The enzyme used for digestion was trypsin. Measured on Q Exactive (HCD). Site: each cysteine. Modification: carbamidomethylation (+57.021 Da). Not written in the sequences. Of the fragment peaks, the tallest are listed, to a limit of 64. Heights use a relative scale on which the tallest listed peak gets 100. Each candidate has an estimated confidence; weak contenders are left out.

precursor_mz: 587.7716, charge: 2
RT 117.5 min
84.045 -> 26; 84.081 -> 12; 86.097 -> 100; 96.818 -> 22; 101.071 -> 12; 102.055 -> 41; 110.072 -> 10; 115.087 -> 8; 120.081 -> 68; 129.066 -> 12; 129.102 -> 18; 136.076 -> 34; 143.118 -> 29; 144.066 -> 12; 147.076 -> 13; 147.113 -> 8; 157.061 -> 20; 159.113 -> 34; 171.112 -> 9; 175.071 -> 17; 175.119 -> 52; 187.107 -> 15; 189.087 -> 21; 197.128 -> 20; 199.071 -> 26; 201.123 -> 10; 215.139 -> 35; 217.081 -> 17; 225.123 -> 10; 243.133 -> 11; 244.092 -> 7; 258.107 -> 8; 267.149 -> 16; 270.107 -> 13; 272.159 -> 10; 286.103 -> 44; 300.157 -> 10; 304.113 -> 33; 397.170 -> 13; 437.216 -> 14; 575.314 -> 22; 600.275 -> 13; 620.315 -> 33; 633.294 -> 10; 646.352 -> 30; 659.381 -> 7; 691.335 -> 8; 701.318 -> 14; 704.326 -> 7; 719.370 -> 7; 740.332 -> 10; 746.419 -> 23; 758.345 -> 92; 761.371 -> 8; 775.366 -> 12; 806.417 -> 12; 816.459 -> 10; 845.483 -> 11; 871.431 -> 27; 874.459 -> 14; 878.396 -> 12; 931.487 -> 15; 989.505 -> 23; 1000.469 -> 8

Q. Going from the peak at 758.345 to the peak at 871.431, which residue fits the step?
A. The two peaks differ by 113.086; this matches leucine or isoleucine (L/I), residue mass 113.084.

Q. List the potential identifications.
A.
  SSEIGTYFDR, very high, 99%

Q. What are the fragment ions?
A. 86.097 immonium L/I | 758.345 y6 | 120.081 immonium F | 175.119 y1 | 286.103 b3-H2O | 102.055 immonium E | 215.139 int EI-CO | 136.076 immonium Y | 304.113 b3 | 143.118 int IG-CO | 871.431 y7 | 199.071 int SE-H2O | 84.045 immonium E-H2O | 189.087 int SE-CO | 157.061 b2-H2O | 175.071 b2 | 217.081 int SE | 437.216 y3 | 701.318 y5 | 600.275 y4 | 147.076 a2 | 243.133 int EI | 225.123 int EI-H2O | 272.159 int IGT | 300.157 int EIG | 740.332 y6-H2O | 171.112 int IG | 1000.469 y8

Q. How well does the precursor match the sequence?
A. The calculated value is m/z 587.7724, and the resulting error is -1.3 ppm.

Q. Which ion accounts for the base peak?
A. m/z 86.097 is labelled immonium L/I, which refers to the immonium ion of leucine or isoleucine.